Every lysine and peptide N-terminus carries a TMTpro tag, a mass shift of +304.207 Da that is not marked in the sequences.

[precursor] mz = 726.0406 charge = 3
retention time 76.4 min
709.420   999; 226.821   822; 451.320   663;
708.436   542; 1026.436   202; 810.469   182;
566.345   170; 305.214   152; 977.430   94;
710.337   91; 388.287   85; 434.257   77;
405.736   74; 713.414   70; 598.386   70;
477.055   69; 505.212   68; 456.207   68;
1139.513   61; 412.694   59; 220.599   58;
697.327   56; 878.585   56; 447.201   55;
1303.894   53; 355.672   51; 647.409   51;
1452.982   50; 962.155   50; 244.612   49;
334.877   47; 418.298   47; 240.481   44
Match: EEM[Oxidation]NSDLLNPFDK
How sure: firm
Calculated monoisotopic mass: 2175.1015 Da; Mass error: -0.7 ppm; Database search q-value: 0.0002; Neutral mass: 2175.100 Da
Peak assignments: 451.320 [y1], 566.345 [y2], 713.414 [y3], 810.469 [y4], 405.736 [y4(2+)], 434.257 [b1], 710.337 [b3], 1026.436 [b6], 1139.513 [b7], 305.214 [whole tag]

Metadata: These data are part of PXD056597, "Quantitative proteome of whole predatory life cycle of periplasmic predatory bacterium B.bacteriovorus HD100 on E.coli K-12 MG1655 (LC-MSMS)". The sample derives from Bdellovibrio bacteriovorus HD100. The sample: strain: HD100 and K-12 MG1655; material: cell pellet; genotype: wild type; medium: Ca/HEPES buffer. The protease used was trypsin. Analysis was carried out on Orbitrap Fusion Lumos.